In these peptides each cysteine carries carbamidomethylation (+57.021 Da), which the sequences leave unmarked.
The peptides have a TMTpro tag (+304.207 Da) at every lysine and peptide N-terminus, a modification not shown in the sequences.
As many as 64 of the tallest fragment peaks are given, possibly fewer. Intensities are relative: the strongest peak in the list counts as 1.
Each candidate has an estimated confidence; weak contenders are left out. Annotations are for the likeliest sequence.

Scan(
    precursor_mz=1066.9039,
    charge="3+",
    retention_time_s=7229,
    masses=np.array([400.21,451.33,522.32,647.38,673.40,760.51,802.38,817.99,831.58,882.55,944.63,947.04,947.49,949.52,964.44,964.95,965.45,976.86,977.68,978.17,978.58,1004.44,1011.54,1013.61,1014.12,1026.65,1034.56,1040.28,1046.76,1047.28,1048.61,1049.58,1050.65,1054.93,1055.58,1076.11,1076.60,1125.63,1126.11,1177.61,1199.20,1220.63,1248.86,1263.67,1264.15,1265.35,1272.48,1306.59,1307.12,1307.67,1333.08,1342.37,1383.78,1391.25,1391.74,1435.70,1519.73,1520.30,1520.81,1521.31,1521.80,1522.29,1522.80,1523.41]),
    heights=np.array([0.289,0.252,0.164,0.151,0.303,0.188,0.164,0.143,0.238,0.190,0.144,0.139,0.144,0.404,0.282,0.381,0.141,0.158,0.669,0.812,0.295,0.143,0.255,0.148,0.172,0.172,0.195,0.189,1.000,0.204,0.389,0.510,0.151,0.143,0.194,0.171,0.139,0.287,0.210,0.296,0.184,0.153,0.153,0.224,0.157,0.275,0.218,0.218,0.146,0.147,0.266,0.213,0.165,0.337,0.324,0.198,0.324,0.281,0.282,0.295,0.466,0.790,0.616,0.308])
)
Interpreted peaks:
  400.21 y3
  647.38 b3
  673.40 y6
  760.51 b4
  802.38 y7
  817.99 b9++
  831.58 b5
  882.55 b10++
  944.63 b6
  947.04 b11++
  949.52 y8
  1011.54 b12++
  1048.61 y9
  1076.11 b13++
  1125.63 b14++
  1177.61 y10
  1199.20 b15++
  1263.67 b16++
  1306.59 y11
  1307.12 b17++
  1333.08 y20++
  1383.78 y21++
  1391.25 b19-H2O++
  1435.70 y12
Proposed sequence: QTLLALEKEEEEEVFESSVPQR (prob. 0.99)
Mods: only the fixed ones
Calculated monoisotopic mass: 3197.6953 Da
Precursor mass error: -1.7 ppm
Cleavages seen: 16 of 21
From protein: Mitotic checkpoint serine/threonine-protein kinase BUB1 beta (BUB1B, O60566)
Position in protein: 203-224
Species: Homo sapiens
Measured neutral mass: 3197.690 Da
Stretches of unproven order: E7-E9, S18-V19, P20-R22

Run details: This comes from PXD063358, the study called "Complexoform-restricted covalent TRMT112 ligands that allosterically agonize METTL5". The sample was obtained from Homo sapiens. Sample details: strain: Ramos; material: cells; extract: streptavidin enrichment of probe-labelled proteins (protein-directed ABPP); method: TMT multiplex, MS3, Orbitrap; multiplexed conditions: DMSO or competitors FWG-1A, FWG-1B, FWG-2A, FWG-2B (50 µM, 3 h) followed by alkyne probes FWG-3A, FWG-3B, FWG-4A, FWG-4B (10 µM, 1 h); fraction: 06. The protease here was trypsin. The data were collected using CID fragmentation. Fragment m/z values are accurate only to about 0.5.